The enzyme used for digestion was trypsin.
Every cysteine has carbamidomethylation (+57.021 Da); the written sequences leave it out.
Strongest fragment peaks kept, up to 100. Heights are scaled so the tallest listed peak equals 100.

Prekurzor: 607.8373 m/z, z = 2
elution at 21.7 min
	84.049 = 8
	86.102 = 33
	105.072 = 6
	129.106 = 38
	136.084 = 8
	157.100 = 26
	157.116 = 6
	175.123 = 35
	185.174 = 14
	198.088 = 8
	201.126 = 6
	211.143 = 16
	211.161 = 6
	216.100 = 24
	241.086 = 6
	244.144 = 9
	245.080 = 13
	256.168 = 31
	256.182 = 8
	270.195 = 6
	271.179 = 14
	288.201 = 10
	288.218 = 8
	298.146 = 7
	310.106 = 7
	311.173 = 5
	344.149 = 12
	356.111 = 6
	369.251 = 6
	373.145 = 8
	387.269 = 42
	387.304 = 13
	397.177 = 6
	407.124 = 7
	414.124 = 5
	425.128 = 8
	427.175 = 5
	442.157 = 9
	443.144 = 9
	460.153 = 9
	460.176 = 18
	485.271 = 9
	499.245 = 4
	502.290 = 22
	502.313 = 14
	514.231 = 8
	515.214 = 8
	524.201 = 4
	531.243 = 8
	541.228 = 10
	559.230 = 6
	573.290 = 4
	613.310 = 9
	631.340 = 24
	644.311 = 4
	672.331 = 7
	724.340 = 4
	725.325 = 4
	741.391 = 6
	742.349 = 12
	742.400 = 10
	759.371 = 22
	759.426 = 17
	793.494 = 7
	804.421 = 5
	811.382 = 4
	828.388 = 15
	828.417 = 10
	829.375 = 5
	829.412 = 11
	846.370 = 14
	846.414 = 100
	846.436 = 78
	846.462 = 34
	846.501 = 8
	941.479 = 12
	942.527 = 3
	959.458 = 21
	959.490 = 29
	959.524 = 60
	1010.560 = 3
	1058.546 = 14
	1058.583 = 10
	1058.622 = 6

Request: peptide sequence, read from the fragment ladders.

Neutral precursor mass: 1213.660 Da, from m/z 607.8373 at charge 2+.

With water plus a proton (19.018) as the starting point, the y ladder from the C-terminus reads:
y1 175.123: +156.105 = R
y2 288.201: +113.078 = L/I
y3 387.269: +99.068 = V
y4 502.290: +115.021 = D
y5 631.340: +129.050 = E
y7 846.436: +215.096 = a gap (could be N + T, or Q + S, in either order)
y8 959.524: +113.088 = L/I
y9 1058.583: +99.059 = V
End of the y ladder to MH+: 156.08 = a gap (could be R, or G + V, in either order)

Reading the b ions from the N-terminus, with a proton (1.007) as the start:
b? 157.100: +156.093 = a gap (could be R, or G + V, in either order)
b? 256.168: +99.068 = V
b? 369.251: +113.083 = L/I
b? 828.417: +459.166 = an unread stretch
From the end of the b ladder to the whole peptide (MH+, less water): 368.24 = an unread stretch

Reading, N- to C-terminus: [156.093]VL[215.096]EDVLR (unresolved stretches are given as masses). Any L could be I.

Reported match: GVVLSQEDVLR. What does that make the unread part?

156.093 = GV (calculated 156.090)
215.096 = SQ (calculated 215.091)
The peptide's calculated mass is 1213.667 Da.

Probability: 99%
Assignments: 129.11 a2, 157.10 b2, 175.12 y1, 198.09 internal SQ-H2O, 201.13 internal LS, 216.10 internal SQ, 245.08 internal ED, 256.17 b3, 270.20 y2-H2O, 271.18 y2-NH3, 288.20 y2, 344.15 internal EDV, 369.25 b4, 387.27 y3, 460.18 internal SQED, 485.27 y4-NH3, 502.29 y4, 613.31 y5-H2O, 631.34 y5, 741.39 y6-H2O, 742.35 y6-NH3, 759.43 y6, 811.38 b8-NH3, 828.42 b8, 829.41 y7-NH3, 846.44 y7, 941.48 y8-H2O, 942.53 y8-NH3, 959.52 y8, 1058.58 y9